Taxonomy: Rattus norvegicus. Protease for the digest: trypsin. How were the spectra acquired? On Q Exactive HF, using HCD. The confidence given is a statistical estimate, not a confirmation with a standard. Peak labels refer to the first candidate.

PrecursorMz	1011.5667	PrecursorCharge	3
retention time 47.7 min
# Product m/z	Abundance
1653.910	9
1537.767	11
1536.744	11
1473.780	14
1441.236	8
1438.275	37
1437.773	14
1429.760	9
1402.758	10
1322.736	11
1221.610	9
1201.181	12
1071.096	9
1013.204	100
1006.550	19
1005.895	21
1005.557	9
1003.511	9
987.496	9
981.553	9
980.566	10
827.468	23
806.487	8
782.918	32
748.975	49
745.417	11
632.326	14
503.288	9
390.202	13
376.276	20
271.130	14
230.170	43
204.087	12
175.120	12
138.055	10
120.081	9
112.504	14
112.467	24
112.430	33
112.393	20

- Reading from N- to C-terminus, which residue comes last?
  Lysine, symbol K.

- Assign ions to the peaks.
    376.276 y1
  748.975 y6^2+
  806.487 y7^2+
  1071.096 y12^2+
  1201.181 y14^2+
  390.202 b1
  503.288 b2
  632.326 b3
  745.417 b4
  1536.744 b11
  1003.511 b13-NH3^2+
  1005.557 precursor-H2O^3+
  1005.895 precursor-NH3^3+
  120.081 F immonium
  230.170 cleaved tag

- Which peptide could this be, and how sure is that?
  [TMT6plex]-C[Carbamidomethyl]LELFSELAEDK[TMT6plex]ENYK[TMT6plex]K[TMT6plex]
Estimated confidence: 0.99

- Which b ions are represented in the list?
  b1, b2, b3, b4 and b11.

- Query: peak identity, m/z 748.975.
  Identity of m/z 748.975: y6^2+ - the last 6 residues (KENYKK), charge 2+.

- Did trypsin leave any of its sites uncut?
  Yes, 2; the enzyme did not cut after K12 and K16.

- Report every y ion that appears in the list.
  y1, y6, y7, y12 and y14.